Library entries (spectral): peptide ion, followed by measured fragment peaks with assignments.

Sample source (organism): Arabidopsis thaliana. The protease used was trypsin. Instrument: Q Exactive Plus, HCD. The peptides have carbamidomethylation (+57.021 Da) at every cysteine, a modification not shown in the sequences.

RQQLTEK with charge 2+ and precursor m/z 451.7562
129.103 <100> (y1-H2O)
130.087 <91> (y1-NH3)
147.113 <81> (y1)
413.226 <75> (b3)
728.405 <59> (a6)
756.400 <49> (b6)
498.315 <46> (a4)
258.145 <46> (y2-H2O)
526.310 <43> (b4)
627.358 <40> (b5)
609.347 <34> (b5-H2O)
102.056 <32> (immonium E)
599.363 <29> (a5)
583.330 <24>
285.167 <20> (b2)
240.133 <20>
276.156 <17> (y2)
314.182 <16> (b5^2+)
774.413 <14>
207.117 <13>
377.203 <13> (y3)
442.752 <12> (precursor-H2O^2+)
157.109 <12>
610.342 <12>
396.199 <11> (b3-NH3)
385.231 <11> (a3)
711.380 <11>
268.141 <10> (b2-NH3)
481.289 <10>
443.247 <9> (precursor-NH3^2+)
305.178 <9> (b5-H2O^2+)
509.284 <9> (b4-NH3)
582.338 <8>
592.321 <8>
241.148 <8>
302.194 <8>
739.377 <8> (b6-NH3)
773.428 <8>
112.087 <8> (immonium R-NH3)
684.379 <7>
305.671 <6> (b5-NH3^2+)
291.180 <6>
231.098 <6> (int(TE))
203.103 <6> (int(TE-CO))
197.129 <6>
738.391 <6> (b6-H2O)
101.071 <5> (immonium Q)
222.124 <5>
555.336 <5>
249.661 <5>
101.108 <5> (immonium K)
355.701 <5>
566.302 <4>
354.177 <4>
226.119 <4>
241.119 <4>
296.664 <4>
157.097 <4>
429.745 <4>
433.747 <3>
710.393 <3>
193.120 <3>
213.087 <3> (int(TE-H2O))
263.659 <3> (b4^2+)
Confidence: confident

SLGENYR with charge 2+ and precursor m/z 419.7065
173.128 <100> (a2)
638.288 <64> (y5)
175.119 <42> (y1)
110.072 <32>
249.098 <23>
120.081 <23>
571.393 <20>
129.102 <19>
472.325 <17>
136.076 <17> (immonium Y)
221.103 <17>
201.123 <15> (b2)
267.108 <13>
147.113 <11>
158.091 <11> (y1-NH3)
199.180 <10>
452.225 <10> (y3)
611.314 <9>
128.107 <7>
130.086 <7>
112.087 <7> (immonium R-NH3)
149.023 <7>
102.055 <7> (immonium E)
159.076 <6> (int(GE-CO))
209.140 <6>
310.176 <6>
321.155 <6> (y2-NH3)
348.166 <6>
203.121 <6>
157.134 <6>
245.093 <6>
156.076 <5>
272.174 <5>
612.304 <5>
359.238 <5>
104.053 <5>
301.113 <5> (int(GEN))
131.082 <5>
116.071 <5>
435.199 <5> (y3-NH3)
176.082 <4>
581.267 <4> (y4)
621.259 <4> (y5-NH3)
237.134 <4>
187.071 <4> (int(GE))
213.160 <4>
221.128 <4>
101.071 <4>
607.287 <4>
115.087 <4>
185.128 <4>
366.178 <4>
143.118 <4>
166.062 <3>
229.130 <3>
342.215 <3>
285.119 <3>
250.119 <3>
497.247 <3>
227.175 <3>
250.081 <3>
113.071 <3>
246.156 <3>
244.166 <3>
Confidence: fairly confident

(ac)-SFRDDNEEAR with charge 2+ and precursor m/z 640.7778
120.081 <100> (immonium F)
246.155 <84> (y2)
175.119 <59> (y1)
663.272 <37> (b5)
618.284 <36> (y5)
848.335 <32> (y7)
102.055 <28> (a1)
1035.399 <28> (b8)
158.092 <27> (y1-NH3)
906.354 <23> (b7)
1007.405 <22> (a8)
733.309 <22> (y6)
287.149 <19>
375.198 <18> (y3)
878.359 <18> (a7)
631.769 <17> (precursor-H2O^2+)
229.130 <16> (y2-NH3)
777.315 <16> (b6)
129.102 <16>
112.087 <13> (immonium R-NH3)
115.087 <11>
143.118 <11>
114.066 <11>
259.108 <11> (b2-H2O)
116.071 <10>
130.086 <9>
147.113 <9>
987.401 <8>
433.219 <8> (b3)
249.123 <7> (a2)
548.245 <7> (b4)
1106.430 <7> (b9)
451.231 <7>
110.072 <7>
485.283 <7>
130.050 <6> (b1)
1078.435 <6> (a9)
504.240 <6> (y4)
113.071 <6>
136.076 <6>
494.211 <6> (y8-NH3^2+)
591.289 <6>
340.160 <6>
601.256 <5> (y5-NH3)
831.307 <5> (y7-NH3)
476.263 <5>
830.325 <5> (y7-H2O)
159.077 <5>
1124.447 <5>
277.118 <5> (b2)
803.358 <5>
173.093 <5>
101.071 <4>
889.336 <4> (b7-NH3)
813.296 <4>
231.113 <4>
944.390 <4>
730.304 <4>
680.296 <3>
335.172 <3>
402.177 <3>
129.066 <3>
157.108 <3> (y1-H2O)
517.202 <3>
Confidence: confident

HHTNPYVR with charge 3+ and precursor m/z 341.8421
359.028 <100>
110.072 <52> (immonium H)
129.102 <36>
175.119 <25> (y1)
275.125 <24> (b2)
437.250 <18> (y3)
143.118 <18>
534.303 <17> (y4)
274.187 <15> (y2)
225.098 <15>
130.086 <14>
307.649 <14>
147.113 <13>
195.089 <11>
258.098 <10>
314.135 <10>
229.008 <9>
460.239 <8>
323.871 <8>
136.076 <8> (immonium Y)
120.081 <8>
324.986 <8>
324.166 <7>
267.655 <7> (y4^2+)
253.093 <7>
399.689 <7>
101.071 <7>
323.115 <7>
340.151 <6>
251.150 <6>
214.096 <6>
258.144 <6>
361.026 <5>
102.055 <5>
257.160 <5> (y2-NH3)
166.062 <5>
138.066 <5> (b2^2+)
249.097 <5>
630.346 <5>
233.129 <5>
240.134 <4>
158.092 <4> (y1-NH3)
531.278 <4>
169.134 <4>
167.093 <4>
127.087 <4>
201.086 <4>
247.131 <4> (a2)
304.160 <4>
129.066 <4>
261.123 <4>
127.050 <4>
235.143 <3>
208.071 <3>
124.069 <3>
179.585 <3> (b3-H2O^2+)
112.087 <3> (immonium R-NH3)
661.311 <3>
197.103 <3>
221.103 <3>
490.214 <3> (b4)
363.187 <3>
202.108 <3>
115.087 <3>
Confidence: confident